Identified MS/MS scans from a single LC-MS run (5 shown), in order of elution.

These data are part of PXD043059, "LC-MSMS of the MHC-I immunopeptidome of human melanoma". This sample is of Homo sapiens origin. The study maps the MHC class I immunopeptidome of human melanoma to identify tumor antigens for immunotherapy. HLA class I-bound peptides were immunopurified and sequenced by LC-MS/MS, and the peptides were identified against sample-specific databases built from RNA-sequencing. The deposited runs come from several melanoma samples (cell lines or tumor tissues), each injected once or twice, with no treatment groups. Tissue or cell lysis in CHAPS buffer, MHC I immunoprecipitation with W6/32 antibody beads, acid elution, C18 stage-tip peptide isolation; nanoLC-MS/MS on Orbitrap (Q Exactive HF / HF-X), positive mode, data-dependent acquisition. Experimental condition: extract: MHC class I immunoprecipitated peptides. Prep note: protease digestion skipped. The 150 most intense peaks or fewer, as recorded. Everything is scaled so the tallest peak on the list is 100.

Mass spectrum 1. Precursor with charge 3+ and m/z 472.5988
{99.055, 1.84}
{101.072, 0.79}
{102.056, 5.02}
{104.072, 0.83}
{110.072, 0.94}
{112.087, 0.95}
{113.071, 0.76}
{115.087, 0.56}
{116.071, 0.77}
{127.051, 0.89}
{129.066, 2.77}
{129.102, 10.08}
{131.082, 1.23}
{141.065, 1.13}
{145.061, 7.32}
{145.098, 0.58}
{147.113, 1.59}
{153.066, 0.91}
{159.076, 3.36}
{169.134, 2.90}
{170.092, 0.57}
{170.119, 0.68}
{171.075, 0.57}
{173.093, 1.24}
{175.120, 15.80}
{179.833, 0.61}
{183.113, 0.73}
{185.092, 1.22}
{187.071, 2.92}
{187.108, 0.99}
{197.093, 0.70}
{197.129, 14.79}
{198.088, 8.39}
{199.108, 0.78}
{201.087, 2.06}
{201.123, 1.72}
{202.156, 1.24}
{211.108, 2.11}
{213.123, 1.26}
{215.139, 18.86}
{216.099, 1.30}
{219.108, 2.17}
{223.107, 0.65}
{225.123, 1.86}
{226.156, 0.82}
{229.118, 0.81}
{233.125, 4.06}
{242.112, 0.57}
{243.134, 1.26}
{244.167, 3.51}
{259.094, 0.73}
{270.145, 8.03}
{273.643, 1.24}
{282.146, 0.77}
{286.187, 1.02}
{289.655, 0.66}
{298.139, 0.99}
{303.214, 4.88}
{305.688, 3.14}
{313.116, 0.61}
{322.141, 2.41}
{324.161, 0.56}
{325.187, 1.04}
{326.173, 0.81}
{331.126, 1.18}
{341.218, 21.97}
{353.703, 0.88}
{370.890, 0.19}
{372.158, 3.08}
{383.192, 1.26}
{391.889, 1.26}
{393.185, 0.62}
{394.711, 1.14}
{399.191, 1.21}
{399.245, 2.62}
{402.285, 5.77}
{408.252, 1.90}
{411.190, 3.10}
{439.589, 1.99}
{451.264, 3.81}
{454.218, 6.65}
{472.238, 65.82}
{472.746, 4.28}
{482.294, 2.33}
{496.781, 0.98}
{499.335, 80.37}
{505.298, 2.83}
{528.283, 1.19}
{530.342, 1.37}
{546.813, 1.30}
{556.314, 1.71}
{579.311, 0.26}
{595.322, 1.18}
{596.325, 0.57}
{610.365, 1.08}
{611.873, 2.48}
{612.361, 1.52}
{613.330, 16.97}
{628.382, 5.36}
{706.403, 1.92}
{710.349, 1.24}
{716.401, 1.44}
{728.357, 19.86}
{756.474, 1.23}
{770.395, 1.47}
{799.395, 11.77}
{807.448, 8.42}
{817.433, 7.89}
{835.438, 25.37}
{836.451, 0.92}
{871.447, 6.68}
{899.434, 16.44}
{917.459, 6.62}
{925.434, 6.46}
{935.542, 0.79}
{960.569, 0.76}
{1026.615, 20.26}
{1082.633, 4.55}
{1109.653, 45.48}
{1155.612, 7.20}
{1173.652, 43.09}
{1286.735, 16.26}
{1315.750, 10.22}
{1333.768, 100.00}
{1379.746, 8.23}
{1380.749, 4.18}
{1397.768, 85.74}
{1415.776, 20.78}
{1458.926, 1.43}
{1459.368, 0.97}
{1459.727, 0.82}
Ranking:
  EIM[Oxidation]NRKEPVKR - 0.99
Elemental formula: C59H106N20O18S
Precursor mass error: +2.2 ppm
Residues the ladder does not order: N4-R5
Matched peaks: 175.120 -> y1, 303.214 -> y2, 402.285 -> y3, 499.335 -> y4, 628.382 -> y5, 756.474 -> y6, 1026.615 -> y8, 1173.652 -> y9, 391.889 -> y9^3, 1286.735 -> y10, 243.134 -> b2, 394.711 -> b6^2, 917.459 -> b7, 286.187 -> y2-NH3, 610.365 -> y5-H2O, 305.688 -> y5-H2O^2, 505.298 -> y8-NH3^2, 1109.653 -> y9-CH4SO, 225.123 -> b2-H2O, 326.173 -> b3-CH4SO, 372.158 -> b3-H2O, 322.141 -> b5-NH3^2, 770.395 -> b6-H2O, 899.434 -> b7-H2O, 102.056 -> a1, 215.139 -> a2, 451.264 -> precursor-CH4SO^3, 1415.776 -> precursor, 399.245 -> int(NRK), 112.087 -> imm R-NH3

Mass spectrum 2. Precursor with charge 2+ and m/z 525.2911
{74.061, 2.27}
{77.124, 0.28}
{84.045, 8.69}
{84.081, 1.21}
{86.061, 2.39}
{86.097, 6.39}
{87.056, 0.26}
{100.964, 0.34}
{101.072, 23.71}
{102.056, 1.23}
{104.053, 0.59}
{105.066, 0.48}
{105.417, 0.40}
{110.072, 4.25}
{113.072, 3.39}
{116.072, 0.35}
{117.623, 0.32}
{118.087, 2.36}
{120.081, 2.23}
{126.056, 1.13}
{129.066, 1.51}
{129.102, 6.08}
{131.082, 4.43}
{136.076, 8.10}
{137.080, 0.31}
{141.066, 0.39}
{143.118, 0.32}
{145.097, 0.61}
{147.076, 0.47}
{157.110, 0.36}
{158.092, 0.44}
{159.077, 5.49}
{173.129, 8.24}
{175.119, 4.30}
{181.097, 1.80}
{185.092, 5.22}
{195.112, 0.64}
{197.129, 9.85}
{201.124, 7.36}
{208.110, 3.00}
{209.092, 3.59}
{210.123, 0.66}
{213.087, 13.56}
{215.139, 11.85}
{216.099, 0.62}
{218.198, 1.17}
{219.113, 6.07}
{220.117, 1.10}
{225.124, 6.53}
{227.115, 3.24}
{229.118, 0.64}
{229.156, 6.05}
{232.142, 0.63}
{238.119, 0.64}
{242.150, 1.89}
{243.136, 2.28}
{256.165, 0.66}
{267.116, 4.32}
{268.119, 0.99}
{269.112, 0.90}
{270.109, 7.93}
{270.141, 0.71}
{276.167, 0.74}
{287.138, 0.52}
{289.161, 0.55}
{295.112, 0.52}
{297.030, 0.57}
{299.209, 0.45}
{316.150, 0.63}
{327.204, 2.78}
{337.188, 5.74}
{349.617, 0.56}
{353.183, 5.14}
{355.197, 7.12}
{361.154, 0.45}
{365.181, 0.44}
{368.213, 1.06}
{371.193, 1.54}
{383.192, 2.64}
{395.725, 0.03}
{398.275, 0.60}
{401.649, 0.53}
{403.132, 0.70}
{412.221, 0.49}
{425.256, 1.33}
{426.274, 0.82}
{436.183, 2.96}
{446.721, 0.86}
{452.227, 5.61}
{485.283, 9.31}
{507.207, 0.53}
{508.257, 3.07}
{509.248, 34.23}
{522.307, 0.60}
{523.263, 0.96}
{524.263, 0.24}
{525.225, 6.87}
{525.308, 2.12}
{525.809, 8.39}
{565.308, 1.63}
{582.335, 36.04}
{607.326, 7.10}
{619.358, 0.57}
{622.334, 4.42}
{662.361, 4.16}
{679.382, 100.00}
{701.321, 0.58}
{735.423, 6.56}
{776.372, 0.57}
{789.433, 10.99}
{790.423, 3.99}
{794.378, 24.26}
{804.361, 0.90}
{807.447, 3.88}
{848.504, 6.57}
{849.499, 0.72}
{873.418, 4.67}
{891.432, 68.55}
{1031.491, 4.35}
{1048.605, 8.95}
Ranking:
  EIQPPPVNR - 0.99
Elemental formula: C46H76N14O14
Precursor mass error: +1.1 ppm
Residues the ladder does not order: E1-I2, P6-V7
Matched peaks: 175.119 -> y1, 289.161 -> y2, 485.283 -> y4, 582.335 -> y5, 679.382 -> y6, 807.447 -> y7, 243.136 -> b2, 371.193 -> b3, 157.110 -> y1-H2O, 158.092 -> y1-NH3, 790.423 -> y7-NH3, 225.124 -> b2-H2O, 353.183 -> b3-H2O, 102.056 -> a1, 215.139 -> a2, 84.045 -> imm E-H2O, 86.097 -> imm L/I, 87.056 -> imm N, 101.072 -> imm Q

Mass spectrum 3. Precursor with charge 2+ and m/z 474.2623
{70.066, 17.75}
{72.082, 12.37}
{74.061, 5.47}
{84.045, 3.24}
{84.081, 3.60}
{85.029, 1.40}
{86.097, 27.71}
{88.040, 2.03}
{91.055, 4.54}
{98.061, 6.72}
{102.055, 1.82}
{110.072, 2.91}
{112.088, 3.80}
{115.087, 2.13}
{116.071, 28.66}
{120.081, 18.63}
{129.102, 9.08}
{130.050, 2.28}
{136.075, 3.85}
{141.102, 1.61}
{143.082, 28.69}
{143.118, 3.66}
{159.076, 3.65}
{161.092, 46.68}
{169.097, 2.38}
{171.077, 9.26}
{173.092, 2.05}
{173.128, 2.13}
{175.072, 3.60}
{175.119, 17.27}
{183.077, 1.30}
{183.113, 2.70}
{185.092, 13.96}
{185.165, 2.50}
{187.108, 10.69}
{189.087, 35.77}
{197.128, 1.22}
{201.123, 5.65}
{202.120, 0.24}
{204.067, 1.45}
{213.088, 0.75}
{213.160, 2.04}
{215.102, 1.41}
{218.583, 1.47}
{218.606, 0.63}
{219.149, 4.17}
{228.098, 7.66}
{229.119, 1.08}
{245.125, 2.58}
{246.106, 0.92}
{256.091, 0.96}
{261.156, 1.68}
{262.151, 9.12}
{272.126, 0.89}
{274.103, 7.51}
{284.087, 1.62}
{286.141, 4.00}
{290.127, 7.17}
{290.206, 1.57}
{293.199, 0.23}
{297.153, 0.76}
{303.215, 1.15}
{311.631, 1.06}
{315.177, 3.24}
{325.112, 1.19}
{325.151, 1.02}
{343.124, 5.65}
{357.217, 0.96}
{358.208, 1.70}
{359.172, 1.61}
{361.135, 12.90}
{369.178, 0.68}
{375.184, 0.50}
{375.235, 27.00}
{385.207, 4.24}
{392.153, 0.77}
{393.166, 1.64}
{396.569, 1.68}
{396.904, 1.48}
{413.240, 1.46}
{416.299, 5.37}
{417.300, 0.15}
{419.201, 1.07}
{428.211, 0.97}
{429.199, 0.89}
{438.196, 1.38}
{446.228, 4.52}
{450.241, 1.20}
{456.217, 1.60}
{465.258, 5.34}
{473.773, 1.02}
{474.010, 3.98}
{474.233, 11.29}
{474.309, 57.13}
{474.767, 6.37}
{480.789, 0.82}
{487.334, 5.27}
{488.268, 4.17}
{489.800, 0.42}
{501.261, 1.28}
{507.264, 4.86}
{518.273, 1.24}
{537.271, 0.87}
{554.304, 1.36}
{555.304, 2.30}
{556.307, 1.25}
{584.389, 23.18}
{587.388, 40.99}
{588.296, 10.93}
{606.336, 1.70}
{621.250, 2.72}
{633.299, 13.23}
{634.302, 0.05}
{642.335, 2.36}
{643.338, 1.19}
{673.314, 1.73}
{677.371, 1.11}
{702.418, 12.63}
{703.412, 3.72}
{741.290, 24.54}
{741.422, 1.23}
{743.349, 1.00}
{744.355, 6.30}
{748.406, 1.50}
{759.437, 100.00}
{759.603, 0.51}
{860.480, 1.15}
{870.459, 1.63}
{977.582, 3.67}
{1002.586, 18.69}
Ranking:
  STGDIVISR - 0.99
Elemental formula: C39H70N12O15
Precursor mass error: +1.8 ppm
Residues the ladder does not order: I5-V6
Matched peaks: 175.119 -> y1, 262.151 -> y2, 375.235 -> y3, 587.388 -> y5, 702.418 -> y6, 759.437 -> y7, 860.480 -> y8, 189.087 -> b2, 246.106 -> b3, 361.135 -> b4, 245.125 -> y2-NH3, 358.208 -> y3-NH3, 741.422 -> y7-H2O, 171.077 -> b2-H2O, 228.098 -> b3-H2O, 343.124 -> b4-H2O, 161.092 -> a2, 465.258 -> precursor-H2O^2, 159.076 -> int(TG), 173.128 -> int(IS-CO), 183.113 -> int(IS-H2O), 185.165 -> int(IV-CO), 201.123 -> int(IS), 213.160 -> int(IV), 229.119 -> int(DI), 256.091 -> int(TGD-H2O), 274.103 -> int(TGD), 286.141 -> int(GDI), 385.207 -> int(GDIV), 72.082 -> imm V, 74.061 -> imm T, 86.097 -> imm L/I, 88.040 -> imm D, 112.088 -> imm R-NH3

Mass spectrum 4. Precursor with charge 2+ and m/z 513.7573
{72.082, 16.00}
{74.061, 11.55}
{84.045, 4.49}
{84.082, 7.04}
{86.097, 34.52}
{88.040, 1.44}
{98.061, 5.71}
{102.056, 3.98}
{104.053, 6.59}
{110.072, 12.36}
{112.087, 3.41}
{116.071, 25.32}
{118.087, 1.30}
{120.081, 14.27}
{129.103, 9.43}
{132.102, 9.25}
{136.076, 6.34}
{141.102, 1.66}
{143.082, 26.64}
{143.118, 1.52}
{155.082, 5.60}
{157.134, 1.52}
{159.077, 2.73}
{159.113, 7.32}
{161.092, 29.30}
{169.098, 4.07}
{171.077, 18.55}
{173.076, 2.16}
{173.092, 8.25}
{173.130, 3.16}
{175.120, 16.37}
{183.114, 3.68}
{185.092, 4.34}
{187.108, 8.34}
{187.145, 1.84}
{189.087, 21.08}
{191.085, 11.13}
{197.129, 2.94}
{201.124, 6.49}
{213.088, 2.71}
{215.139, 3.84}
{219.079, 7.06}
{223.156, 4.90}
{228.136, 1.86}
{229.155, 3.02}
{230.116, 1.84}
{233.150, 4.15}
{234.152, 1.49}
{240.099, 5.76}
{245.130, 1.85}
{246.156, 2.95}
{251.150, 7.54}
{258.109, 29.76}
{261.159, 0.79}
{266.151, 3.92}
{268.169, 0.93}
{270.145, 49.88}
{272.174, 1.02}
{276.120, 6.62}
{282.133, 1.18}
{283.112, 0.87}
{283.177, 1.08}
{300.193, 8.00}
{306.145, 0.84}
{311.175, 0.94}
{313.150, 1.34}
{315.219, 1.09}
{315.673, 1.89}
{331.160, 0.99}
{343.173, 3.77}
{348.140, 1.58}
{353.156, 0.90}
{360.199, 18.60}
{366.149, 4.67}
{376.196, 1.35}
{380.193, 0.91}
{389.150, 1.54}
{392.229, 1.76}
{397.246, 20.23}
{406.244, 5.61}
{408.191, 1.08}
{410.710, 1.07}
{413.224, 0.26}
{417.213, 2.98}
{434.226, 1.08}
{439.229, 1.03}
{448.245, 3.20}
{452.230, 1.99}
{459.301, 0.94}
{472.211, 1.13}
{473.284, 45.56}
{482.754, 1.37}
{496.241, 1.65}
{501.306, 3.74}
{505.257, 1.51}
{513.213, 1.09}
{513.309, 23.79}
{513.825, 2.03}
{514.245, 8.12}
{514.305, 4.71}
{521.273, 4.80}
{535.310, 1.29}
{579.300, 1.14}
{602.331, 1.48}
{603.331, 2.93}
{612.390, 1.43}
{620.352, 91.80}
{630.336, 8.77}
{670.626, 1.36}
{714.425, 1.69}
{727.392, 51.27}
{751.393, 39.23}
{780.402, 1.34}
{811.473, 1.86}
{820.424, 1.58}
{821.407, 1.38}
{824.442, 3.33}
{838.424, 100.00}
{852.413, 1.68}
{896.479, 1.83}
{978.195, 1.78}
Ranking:
  STSMFINAR - 0.99
Elemental formula: C43H71N13O14S
Precursor mass error: +3.5 ppm
Residues the ladder does not order: S1-T2
Matched peaks: 175.120 -> y1, 246.156 -> y2, 360.199 -> y3, 473.284 -> y4, 620.352 -> y5, 751.393 -> y6, 376.196 -> y6^2, 838.424 -> y7, 189.087 -> b2, 276.120 -> b3, 343.173 -> y3-NH3, 603.331 -> y5-NH3, 410.710 -> y7-H2O^2, 171.077 -> b2-H2O, 258.109 -> b3-H2O, 389.150 -> b4-H2O, 161.092 -> a2, 191.085 -> int(SM-CO), 219.079 -> int(SM), 228.136 -> int(IN), 261.159 -> int(FI), 348.140 -> int(SMF-H2O), 366.149 -> int(SMF), 74.061 -> imm T, 86.097 -> imm L/I, 104.053 -> imm M, 112.087 -> imm R-NH3, 120.081 -> imm F

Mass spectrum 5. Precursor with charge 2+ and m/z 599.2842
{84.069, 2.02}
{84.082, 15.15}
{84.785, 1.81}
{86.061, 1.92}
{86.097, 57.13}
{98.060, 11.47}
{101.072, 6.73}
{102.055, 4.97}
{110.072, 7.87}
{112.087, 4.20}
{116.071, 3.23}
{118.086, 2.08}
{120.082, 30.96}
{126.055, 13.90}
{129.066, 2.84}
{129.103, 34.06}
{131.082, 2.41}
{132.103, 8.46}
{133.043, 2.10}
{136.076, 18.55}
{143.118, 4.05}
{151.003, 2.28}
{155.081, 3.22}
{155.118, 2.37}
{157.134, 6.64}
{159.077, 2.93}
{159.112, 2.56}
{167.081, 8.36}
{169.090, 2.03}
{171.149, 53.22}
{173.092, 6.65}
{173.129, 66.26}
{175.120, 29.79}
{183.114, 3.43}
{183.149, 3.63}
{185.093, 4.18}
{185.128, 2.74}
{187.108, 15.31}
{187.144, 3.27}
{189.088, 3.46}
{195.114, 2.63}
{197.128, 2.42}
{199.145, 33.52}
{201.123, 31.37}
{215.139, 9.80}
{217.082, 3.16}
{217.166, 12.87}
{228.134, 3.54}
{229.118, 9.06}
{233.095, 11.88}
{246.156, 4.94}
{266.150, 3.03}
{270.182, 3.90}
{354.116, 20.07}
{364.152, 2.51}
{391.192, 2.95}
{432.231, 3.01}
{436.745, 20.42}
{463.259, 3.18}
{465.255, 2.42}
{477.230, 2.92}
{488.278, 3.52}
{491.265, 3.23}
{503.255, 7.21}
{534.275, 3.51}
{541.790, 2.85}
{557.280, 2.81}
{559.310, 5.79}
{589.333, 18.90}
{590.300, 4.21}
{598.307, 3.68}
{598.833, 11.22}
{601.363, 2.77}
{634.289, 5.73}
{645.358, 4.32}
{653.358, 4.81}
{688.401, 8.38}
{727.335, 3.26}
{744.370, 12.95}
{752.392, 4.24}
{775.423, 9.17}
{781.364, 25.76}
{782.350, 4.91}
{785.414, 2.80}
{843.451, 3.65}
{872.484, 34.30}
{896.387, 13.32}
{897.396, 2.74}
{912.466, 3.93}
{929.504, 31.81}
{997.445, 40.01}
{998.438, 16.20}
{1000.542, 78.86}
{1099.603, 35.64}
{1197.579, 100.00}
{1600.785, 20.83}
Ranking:
  TVTDFMAQER - 0.99
Elemental formula: C50H80N14O18S
Precursor mass error: +3.6 ppm
Residues the ladder does not order: T1-V2, A7-E9
Matched peaks: 175.120 -> y1, 503.255 -> y4, 634.289 -> y5, 781.364 -> y6, 391.192 -> y6^2, 896.387 -> y7, 997.445 -> y8, 201.123 -> b2, 183.114 -> b2-H2O, 173.129 -> a2, 364.152 -> int(TDF), 101.072 -> imm Q, 102.055 -> imm E, 112.087 -> imm R-NH3, 120.082 -> imm F, 897.396 -> y7+i
Likely also present: VVAGPSVTLEAR [z=2] - 199.145 -> b2, 246.156 -> y2, 270.182 -> b3, 488.278 -> y4, 589.333 -> y5, 688.401 -> y6, 872.484 -> y8, 929.504 -> y9, 1000.542 -> y10, 1099.603 -> y11